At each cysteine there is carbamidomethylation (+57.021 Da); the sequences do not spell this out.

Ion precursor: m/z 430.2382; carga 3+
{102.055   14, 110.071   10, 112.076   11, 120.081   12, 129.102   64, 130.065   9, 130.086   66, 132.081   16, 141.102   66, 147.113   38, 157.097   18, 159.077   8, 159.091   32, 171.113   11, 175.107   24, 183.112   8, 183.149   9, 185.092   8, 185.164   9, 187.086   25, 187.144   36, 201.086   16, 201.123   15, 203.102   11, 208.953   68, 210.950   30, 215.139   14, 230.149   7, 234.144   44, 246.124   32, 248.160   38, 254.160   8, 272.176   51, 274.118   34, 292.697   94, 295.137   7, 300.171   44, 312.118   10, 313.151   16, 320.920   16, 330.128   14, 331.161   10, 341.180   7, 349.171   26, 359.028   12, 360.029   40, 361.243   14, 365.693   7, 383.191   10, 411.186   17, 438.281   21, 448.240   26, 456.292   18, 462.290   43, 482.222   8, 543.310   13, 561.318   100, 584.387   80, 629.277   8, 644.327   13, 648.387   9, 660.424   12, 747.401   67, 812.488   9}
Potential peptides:
* EEAVAEVVTITK (near certain)
Chemical formula: C56H97N13O21; Monoisotopic mass: 1287.6922 Da; Precursor mass error: +0.4 ppm; Bond coverage: 6 of 11; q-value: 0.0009; Source protein: Neurofilament medium polypeptide (NEFM, P07197); Protein positions: 740-751; Protein's organism: Homo sapiens; Precursor neutral mass: 1287.693 Da
Assigned peaks: 102.055 a1; 129.102 y1-H2O; 130.086 y1-NH3; 147.113 y1; 230.149 y2-H2O; 248.160 y2; 272.176 y5-H2O(2+); 312.118 b3-H2O; 330.128 b3; 361.243 y3; 411.186 b4-H2O; 462.290 y4; 482.222 b5-H2O; 629.277 b6; 660.424 y6

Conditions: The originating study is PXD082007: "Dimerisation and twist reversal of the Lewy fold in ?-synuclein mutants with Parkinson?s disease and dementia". Sample source (organism): Homo sapiens. Conditions of this sample: material: brain; extract: sarkosyl-insoluble fraction; method: label-free LC-MS/MS, Q Exactive Plus. For digestion, trypsin was used. Method used for fragmentation: HCD.